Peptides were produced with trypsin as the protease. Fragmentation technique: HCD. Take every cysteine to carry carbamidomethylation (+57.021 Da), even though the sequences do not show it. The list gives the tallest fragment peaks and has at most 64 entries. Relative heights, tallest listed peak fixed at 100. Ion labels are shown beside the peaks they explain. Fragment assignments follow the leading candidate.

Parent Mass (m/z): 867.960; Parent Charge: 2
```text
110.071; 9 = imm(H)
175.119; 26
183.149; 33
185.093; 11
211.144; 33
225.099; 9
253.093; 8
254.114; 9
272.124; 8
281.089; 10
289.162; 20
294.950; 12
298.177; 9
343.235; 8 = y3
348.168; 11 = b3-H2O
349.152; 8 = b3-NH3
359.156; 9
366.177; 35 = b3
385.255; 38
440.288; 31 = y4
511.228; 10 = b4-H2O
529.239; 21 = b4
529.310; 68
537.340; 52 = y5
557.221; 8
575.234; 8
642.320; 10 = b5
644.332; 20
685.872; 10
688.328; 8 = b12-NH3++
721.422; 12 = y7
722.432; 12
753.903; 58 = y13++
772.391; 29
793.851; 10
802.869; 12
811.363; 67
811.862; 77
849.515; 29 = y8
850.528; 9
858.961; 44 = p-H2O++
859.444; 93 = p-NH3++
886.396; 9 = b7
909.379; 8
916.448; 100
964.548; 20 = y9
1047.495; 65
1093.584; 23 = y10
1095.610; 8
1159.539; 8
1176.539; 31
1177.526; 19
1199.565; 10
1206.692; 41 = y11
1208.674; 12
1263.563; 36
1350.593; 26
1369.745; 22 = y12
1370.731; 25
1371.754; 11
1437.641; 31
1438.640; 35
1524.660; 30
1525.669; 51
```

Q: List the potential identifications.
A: LN[Deamidated]HYLEDKPSPPPVK
ID confidence: 99%